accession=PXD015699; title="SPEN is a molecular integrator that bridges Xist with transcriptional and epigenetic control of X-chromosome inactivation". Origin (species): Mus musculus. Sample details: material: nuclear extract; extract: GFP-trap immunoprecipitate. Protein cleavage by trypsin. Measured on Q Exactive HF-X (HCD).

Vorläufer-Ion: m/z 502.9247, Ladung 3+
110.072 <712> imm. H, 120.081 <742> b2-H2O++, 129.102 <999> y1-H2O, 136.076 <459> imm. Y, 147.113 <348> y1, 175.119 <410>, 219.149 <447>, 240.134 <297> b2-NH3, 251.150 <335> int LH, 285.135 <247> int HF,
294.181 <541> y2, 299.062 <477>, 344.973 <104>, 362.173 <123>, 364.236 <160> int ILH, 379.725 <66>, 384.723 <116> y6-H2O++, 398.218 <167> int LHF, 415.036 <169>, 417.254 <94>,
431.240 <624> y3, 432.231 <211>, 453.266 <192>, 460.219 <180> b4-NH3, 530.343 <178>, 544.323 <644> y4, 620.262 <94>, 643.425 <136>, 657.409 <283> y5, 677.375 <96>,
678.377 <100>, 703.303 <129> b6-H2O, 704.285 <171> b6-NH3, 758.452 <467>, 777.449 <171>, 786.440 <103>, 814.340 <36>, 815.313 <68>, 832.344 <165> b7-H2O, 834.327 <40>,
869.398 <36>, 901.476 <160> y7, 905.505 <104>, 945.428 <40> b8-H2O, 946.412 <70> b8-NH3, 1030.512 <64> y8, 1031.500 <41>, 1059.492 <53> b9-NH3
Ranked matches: {"QKGYEDEILHFK": 0.99}
Modifications: none
Chemical formula: C69H103N17O21
Calculated monoisotopic mass: 1505.7514 Da
Precursor mass error: +0.5 ppm
Share of listed intensity explained: 66%
Backbone bonds with an ion: 7 of 11
Taxon: Mus musculus
Measured neutral mass: 1505.752 Da
Order not fixed by the main ion series: Q1-Y4, D6-E7